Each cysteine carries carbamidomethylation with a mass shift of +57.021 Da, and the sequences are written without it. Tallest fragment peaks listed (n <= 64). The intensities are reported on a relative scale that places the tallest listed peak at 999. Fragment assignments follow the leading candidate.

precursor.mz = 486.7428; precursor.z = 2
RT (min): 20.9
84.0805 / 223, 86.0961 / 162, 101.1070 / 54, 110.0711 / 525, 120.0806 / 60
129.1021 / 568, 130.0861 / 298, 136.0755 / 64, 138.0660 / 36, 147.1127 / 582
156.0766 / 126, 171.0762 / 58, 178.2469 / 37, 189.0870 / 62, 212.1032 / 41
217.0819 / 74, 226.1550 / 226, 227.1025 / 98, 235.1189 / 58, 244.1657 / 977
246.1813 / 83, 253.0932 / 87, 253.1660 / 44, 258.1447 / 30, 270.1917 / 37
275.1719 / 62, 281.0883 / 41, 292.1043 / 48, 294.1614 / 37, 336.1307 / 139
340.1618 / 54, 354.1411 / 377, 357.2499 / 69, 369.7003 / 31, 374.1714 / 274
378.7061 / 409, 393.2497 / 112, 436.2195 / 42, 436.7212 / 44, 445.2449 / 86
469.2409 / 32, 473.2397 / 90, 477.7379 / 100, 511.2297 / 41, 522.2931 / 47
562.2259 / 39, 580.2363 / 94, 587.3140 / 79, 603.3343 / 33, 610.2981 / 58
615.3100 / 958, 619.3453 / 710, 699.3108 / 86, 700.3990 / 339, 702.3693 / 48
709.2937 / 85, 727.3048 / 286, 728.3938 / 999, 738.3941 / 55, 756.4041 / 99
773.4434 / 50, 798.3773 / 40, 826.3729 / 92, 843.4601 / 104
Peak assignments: 84.0805 -> immonium K-NH3, 101.1070 -> immonium K, 110.0711 -> immonium H, 120.0806 -> immonium F, 129.1021 -> y1-H2O, 130.0861 -> y1-NH3, 147.1127 -> y1, 189.0870 -> a2, 217.0819 -> b2, 227.1025 -> int(PE), 235.1189 -> int(HP), 246.1813 -> y2, 253.0932 -> int(DH), 336.1307 -> b3-H2O, 354.1411 -> b3, 369.7003 -> y6-H2O^2, 374.1714 -> int(PEF), 378.7061 -> y6^2, 393.2497 -> y3, 436.2195 -> y7^2, 436.7212 -> y7^2 13C, 473.2397 -> int(PEFV), 477.7379 -> precursor-H2O^2, 511.2297 -> int(HPEF), 522.2931 -> y4, 562.2259 -> b5-H2O, 580.2363 -> b5, 619.3453 -> y5, 699.3108 -> a6, 709.2937 -> b6-H2O, 727.3048 -> b6, 738.3941 -> y6-H2O, 756.4041 -> y6, 798.3773 -> a7, 826.3729 -> b7
Best match: TDHPEFVK (prob. 99%)
PTMs: none
Calculated mass: 971.4712 Da
Error: -0.2 ppm
Explained intensity: 55%
Cleavages seen: 7 of 7
Peptide ends: one end was not made by the enzyme

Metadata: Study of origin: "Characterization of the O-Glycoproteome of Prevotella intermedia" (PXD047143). The origin of the sample is Prevotella intermedia ATCC 25611 = DSM 20706. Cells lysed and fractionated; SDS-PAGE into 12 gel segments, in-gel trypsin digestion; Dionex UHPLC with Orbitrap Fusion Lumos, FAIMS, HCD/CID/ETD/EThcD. Experimental condition: strain: ATCC 25611. Protease for the digest: trypsin. Spectra were acquired on Orbitrap Fusion Lumos.